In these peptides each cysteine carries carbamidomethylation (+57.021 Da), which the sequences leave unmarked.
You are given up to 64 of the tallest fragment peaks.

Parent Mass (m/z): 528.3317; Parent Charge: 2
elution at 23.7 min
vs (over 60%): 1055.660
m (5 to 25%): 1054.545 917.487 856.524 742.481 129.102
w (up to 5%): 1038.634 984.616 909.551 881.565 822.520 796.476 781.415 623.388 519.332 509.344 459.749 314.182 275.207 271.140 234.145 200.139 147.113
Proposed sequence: AKNPKIAVSK
Probability: 0.99
PTMs: none
Formula: C47H86N14O13
Backbone bonds with an ion: 5 of 9
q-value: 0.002
Species: Homo sapiens
Neutral mass: 1054.649 Da
Ions assigned:
parent 1055.660
y8 856.524
y7 742.481
y1-H2O 129.102
b2 200.139
b3 314.182
b8 822.520
y9 984.616
y1 147.113
y2 234.145
b9 909.551
parent-H2O^2 519.332
PKIAV internal 509.344

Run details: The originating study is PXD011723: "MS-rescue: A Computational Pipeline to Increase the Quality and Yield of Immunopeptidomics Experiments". The sample material stems from Homo sapiens. The sample: strain: Jurkat; material: cells; health: T-cell acute lymphoblastic leukemia; treatment: lysis with sodium deoxycholate; dose: 0.25% (w/v); extract: HLA class I immunoprecipitation (W6/32); fraction: pooled even fractions. The peptides under study were measured in the absence of a protease digestion step. Mass spectrometer: Orbitrap Fusion Lumos.